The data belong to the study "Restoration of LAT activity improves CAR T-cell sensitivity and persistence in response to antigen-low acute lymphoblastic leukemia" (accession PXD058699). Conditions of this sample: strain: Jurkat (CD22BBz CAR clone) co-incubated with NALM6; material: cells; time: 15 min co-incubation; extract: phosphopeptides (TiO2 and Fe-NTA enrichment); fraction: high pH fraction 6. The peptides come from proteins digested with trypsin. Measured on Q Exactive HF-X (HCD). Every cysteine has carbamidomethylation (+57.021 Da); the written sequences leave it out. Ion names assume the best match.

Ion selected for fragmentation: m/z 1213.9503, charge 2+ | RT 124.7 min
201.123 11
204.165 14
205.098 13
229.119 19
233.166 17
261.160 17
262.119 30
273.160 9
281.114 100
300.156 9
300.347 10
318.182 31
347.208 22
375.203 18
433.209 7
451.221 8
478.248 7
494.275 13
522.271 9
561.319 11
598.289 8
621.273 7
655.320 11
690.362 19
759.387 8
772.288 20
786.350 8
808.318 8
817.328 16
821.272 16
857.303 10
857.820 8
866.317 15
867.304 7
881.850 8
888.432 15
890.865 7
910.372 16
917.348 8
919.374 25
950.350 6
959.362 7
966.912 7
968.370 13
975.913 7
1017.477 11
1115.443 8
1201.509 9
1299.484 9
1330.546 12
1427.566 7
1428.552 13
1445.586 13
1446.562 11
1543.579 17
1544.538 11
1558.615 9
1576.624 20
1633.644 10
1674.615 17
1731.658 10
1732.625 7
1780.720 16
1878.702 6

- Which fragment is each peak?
  y2 +FD = 281.114; y4 +GL = 451.221; y5 +F = 598.289; y7 +MG = 786.350; b2 +VE = 229.119; b3 +A = 300.156; b5 +K(+4)E = 561.319; b6 +E = 690.362; b9 +S(ph)EE = 1115.443; b13++ = 821.272; y4-H2O = 433.209; b7-H3PO4 = 759.387; b8-H3PO4 = 888.432; b9-H3PO4 = 1017.477; b13-H3PO4 = 1543.579; b13-H3PO4++ = 772.288; b14-H3PO4 = 1674.615; b15-H3PO4++ = 866.317; b16-H3PO4 = 1878.702; b17-H3PO4++ = 968.370; a2 = 201.123; internal AK(+4) = 204.165; internal GF = 205.098; internal LF-CO = 233.166; internal LF = 261.160; internal GFG = 262.119; internal FGL = 318.182; internal GFGL = 375.203

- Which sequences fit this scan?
  VEAK(+4)EES(ph)EES(ph)DEDMGFGLFD
Assignment confidence: 0.99
Other candidates: nothing close

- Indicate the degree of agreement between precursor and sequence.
  Theory gives m/z 1213.9441; the error is then +5.1 ppm.